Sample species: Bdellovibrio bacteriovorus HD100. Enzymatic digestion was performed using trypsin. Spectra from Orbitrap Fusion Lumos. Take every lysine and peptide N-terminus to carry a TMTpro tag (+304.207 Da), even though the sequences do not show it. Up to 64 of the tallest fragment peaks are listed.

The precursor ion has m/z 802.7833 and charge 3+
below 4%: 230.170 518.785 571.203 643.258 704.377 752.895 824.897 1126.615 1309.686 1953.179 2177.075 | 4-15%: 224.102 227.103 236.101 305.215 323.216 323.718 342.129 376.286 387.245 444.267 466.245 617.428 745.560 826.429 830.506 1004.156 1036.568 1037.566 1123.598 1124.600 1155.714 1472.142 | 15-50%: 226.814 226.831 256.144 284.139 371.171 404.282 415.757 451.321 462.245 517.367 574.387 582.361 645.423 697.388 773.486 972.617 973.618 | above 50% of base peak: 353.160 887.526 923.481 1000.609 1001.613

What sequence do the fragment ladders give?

Given a precursor m/z of 802.7833 and a charge of 3+, the neutral mass equals 2405.328 Da.

Take water plus a proton (19.018) as the start and read the y series from the C-terminus:
y1 451.321: +432.303 = K(+304.21)
y2 582.361: +131.040 = M
y3 697.388: +115.027 = D
y4 826.429: +129.041 = E
y5 923.481: +97.052 = P
y6 1036.568: +113.087 = L/I
y7 1123.598: +87.030 = S
y8 1309.686: +186.088 = W
Taking the last y ion from MH+ leaves 1096.65 = an unread stretch

Beginning at a proton (1.007), read the b ions from the N-terminus:
b1 404.282: +403.275 = V with the terminal +304.21
b2 517.367: +113.085 = L/I
b3 574.387: +57.020 = G
b4 645.423: +71.036 = A
b5 773.486: +128.063 = Q
b6 830.506: +57.020 = G
b7 887.526: +57.020 = G
b8 1000.609: +113.083 = L/I

From b 1000.609, y 1309.686 and the neutral mass: 97.05 = P

Assigned peptide VIGAQGGLPWSLPEDMK, theoretical mass 2405.327 Da. The ladders do not distinguish L from I.

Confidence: confident, 99%
Fragment assignments:
ion	m/z
internal PE	227.103
internal PW-CO	256.144
internal PW	284.139
whole tag	305.215
internal PED	342.129
internal PWS-H2O	353.160
internal PWS	371.171
a1	376.286
b1	404.282
y1	451.321
y5++	462.245
b2	517.367
y6++	518.785
b3	574.387
y2	582.361
a4	617.428
b4	645.423
y3	697.388
b5	773.486
y4	826.429
b6	830.506
b7	887.526
y5	923.481
a8	972.617
a8 isotope	973.618
b8	1000.609
b8 isotope	1001.613
y6	1036.568
y7	1123.598
y7 isotope	1124.600
y8	1309.686